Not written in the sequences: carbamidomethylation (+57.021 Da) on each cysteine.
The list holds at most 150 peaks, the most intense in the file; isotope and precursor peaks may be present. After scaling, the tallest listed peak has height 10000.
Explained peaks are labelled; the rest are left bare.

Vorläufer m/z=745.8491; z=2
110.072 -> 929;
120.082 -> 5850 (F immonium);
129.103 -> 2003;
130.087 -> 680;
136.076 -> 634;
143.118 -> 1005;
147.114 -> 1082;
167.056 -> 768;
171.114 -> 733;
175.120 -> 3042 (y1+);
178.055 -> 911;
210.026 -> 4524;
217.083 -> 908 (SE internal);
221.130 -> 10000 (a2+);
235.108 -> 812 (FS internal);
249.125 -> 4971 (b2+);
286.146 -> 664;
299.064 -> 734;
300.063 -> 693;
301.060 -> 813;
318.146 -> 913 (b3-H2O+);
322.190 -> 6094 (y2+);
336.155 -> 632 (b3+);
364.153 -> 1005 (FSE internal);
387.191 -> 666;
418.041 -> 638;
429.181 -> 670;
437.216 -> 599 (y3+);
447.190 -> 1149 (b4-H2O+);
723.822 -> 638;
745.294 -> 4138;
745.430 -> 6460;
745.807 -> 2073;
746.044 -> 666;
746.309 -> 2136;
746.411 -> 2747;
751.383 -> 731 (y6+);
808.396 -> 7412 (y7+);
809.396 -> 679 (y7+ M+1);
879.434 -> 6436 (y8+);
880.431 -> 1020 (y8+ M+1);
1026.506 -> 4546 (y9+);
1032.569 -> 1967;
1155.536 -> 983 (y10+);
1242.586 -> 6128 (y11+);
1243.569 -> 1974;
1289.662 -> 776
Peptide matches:
- TFSEFAGSNIDFR - 99%
PTMs: none | Precursor neutral mass: 1489.684 Da

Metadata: Proteins were digested with trypsin. Which instrument? Q Exactive.